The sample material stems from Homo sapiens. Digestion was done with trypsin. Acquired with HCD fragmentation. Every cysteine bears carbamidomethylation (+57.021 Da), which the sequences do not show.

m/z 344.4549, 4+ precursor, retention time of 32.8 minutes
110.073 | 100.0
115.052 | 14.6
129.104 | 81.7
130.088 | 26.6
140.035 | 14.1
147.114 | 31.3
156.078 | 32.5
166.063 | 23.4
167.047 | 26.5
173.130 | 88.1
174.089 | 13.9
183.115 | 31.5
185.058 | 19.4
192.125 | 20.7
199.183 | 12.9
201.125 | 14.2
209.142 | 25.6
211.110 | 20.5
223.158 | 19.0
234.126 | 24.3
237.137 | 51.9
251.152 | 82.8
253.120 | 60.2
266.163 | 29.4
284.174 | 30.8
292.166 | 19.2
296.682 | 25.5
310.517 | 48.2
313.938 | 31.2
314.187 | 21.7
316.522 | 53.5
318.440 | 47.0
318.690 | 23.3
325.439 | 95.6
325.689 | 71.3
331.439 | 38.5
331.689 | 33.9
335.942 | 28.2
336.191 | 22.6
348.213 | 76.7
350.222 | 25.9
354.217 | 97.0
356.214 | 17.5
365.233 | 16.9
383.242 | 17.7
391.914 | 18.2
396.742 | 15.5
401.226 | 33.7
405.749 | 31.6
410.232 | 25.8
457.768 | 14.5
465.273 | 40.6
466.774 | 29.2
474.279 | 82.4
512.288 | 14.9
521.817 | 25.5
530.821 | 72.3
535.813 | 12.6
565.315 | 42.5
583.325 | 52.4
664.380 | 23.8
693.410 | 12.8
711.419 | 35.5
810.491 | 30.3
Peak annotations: y1 +K 147.114, y2 +H 284.174, y3 +V 383.242, y3(2+) 192.125, y4 +E 512.288, y5 +A 583.325, y5(2+) 292.166, y6 +K 711.419, y6(2+) 356.214, y7 +V 810.491, y7(2+) 405.749, y8(2+) +H 474.279, y8(3+) 316.522, y9(2+) +L 530.821, y9(3+) 354.217, y10(3+) +I 391.914, b5 565.315, b6 +V 664.380, b7(2+) +K 396.742, b11(3+) 410.232, y1-H2O 129.104, y1-NH3 130.088, y2-H2O 266.163, y3-H2O 365.233, y6-H2O 693.410, y8-H2O(2+) 465.273, y9-H2O(2+) 521.817, b2-NH3 185.058, a2 174.089, internal SI-CO 173.130, internal SI-H2O 183.115, internal SI 201.125, internal HV-CO 209.142, internal LH-CO 223.158, internal HV 237.137, internal LH 251.152, internal LHV 350.222, Imm-H 110.073
Peptide: NSILHVKAEVHK (very high)
Calculated monoisotopic mass: 1373.7779 Da
Backbone bonds with an ion: 10 of 11
Protein: G-protein coupled receptor 161 (GPR161, Q8N6U8)
Protein's organism: Homo sapiens